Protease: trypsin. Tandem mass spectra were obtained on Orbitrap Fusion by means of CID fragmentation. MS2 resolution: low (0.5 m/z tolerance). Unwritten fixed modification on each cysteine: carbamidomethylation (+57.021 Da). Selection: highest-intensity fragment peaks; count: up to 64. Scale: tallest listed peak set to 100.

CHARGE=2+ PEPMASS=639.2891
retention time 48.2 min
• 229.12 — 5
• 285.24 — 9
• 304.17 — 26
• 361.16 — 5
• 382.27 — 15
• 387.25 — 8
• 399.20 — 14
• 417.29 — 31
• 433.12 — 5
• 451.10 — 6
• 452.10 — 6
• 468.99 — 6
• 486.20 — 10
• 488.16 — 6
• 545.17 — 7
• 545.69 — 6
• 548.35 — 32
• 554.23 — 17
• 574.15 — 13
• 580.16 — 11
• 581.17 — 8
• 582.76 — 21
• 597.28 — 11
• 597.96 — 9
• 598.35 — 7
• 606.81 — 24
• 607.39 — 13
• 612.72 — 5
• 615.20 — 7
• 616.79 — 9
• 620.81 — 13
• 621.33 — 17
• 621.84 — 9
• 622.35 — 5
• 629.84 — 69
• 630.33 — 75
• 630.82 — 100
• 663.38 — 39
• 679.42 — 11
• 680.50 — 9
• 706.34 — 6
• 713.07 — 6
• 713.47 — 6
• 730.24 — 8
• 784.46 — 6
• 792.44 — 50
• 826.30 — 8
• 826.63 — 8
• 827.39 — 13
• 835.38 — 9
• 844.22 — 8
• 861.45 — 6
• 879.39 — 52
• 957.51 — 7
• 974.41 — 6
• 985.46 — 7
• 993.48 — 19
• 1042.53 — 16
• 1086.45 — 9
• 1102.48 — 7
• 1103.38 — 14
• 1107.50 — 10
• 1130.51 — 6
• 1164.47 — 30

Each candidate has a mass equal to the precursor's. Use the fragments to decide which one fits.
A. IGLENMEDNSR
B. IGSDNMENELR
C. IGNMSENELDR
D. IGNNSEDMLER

D

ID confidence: 99%
Marked peaks: b3 = 285.24, y2 = 304.17, b4-NH3 = 382.27, b4 = 399.20, y3 = 417.29, b5 = 486.20, y4 = 548.35, y9²⁺ = 554.23, y10²⁺ = 582.76, b6-H2O = 597.28, b6 = 615.20, precursor-H2O²⁺ = 630.33, y5 = 663.38, b7 = 730.24, y6 = 792.44, y7 = 879.39, b9-NH3 = 957.51, b9 = 974.41, y8 = 993.48, b10-NH3 = 1086.45, b10 = 1103.38, y9 = 1107.50, y10 = 1164.47